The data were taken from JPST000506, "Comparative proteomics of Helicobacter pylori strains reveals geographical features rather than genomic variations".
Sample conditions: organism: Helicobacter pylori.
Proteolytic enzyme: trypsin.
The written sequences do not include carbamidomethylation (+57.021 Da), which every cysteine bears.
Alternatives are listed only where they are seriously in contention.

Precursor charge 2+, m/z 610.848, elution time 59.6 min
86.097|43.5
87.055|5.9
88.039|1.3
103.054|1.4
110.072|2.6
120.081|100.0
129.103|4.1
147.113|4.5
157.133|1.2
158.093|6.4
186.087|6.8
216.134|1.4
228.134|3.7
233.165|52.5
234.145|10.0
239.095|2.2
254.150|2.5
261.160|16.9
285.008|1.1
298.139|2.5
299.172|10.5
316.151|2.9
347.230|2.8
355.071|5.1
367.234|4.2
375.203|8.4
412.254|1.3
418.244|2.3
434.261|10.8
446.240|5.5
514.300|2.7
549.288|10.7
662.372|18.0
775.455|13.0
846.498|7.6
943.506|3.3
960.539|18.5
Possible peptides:
  FLNAILDSLSK (prob. 0.99)
Molecular formula: C56H93N13O17
Intensity explained: 94%
Cleavages seen: 9 of 10
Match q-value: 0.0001
Protein: Transcription antitermination protein NusB (nusB, O24853)
Observed mass: 1219.681 Da
Ions assigned: L/I immonium (86.097), N immonium (87.055), D immonium (88.039), F immonium (120.081), y1-H2O (129.103), y1 (147.113), int NA-CO (158.093), int NA (186.087), y2-H2O (216.134), int LN (228.134), a2 (233.165), y2 (234.145), b2 (261.160), int LDS-H2O (298.139), int LNA (299.172), int LDS (316.151), y3 (347.230), b3 (375.203), int LNAI (412.254), a4 (418.244), y4 (434.261), b4 (446.240), y5 (549.288), y6 (662.372), y7 (775.455), y8 (846.498), y9-NH3 (943.506), y9 (960.539)